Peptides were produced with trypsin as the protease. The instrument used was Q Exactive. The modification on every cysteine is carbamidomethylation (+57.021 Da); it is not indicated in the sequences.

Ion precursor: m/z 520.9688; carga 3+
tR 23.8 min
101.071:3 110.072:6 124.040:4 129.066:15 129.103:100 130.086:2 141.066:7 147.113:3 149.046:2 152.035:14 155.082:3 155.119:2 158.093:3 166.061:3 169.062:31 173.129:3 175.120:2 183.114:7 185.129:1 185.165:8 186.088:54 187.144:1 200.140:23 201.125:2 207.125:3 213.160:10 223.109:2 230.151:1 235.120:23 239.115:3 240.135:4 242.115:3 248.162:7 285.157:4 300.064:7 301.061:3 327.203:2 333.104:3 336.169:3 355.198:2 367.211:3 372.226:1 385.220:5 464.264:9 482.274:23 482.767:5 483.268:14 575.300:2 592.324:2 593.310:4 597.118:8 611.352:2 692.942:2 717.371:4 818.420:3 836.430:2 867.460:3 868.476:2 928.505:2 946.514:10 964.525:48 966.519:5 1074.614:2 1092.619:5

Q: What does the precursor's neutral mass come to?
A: 1559.885 Da. Working: subtract the proton mass 1.00728 from the m/z, then multiply by 3.

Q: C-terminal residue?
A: Lysine (K)

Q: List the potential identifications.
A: GQVLAKPGSIQPHTK
Estimated probability: 99%
Alternatives: nothing close

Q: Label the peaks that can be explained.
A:
* 101.071 = imm Q
* 110.072 = imm H
* 129.103 = y1-H2O
* 130.086 = y1-NH3
* 147.113 = y1
* 155.082 = int(PG)
* 158.093 = a2
* 169.062 = b2-NH3
* 173.129 = int(SI-CO)
* 183.114 = int(SI-H2O)
* 185.129 = int(LA)
* 185.165 = int(VL-CO)
* 186.088 = b2
* 200.140 = int(AK)
* 201.125 = int(SI)
* 207.125 = int(PH-CO)
* 213.160 = int(VL)
* 230.151 = y2-H2O
* 235.120 = int(PH)
* 239.115 = int(HT)
* 242.115 = int(PGS)
* 248.162 = y2
* 285.157 = b3
* 336.169 = int(PHT)
* 355.198 = int(PGSI)
* 367.211 = y3-H2O
* 385.220 = y3
* 464.264 = y4-H2O
* 482.274 = y4
* 482.767 = y9²⁺
* 592.324 = y5-H2O
* 593.310 = y5-NH3
* 946.514 = y9-H2O
* 964.525 = y9
* 1074.614 = y10-H2O
* 1092.619 = y10

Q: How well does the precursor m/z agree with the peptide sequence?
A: The error is +4.0 ppm relative to the theoretical m/z of 520.9667.

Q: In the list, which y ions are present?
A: y1, y2, y3, y4, y9 and y10.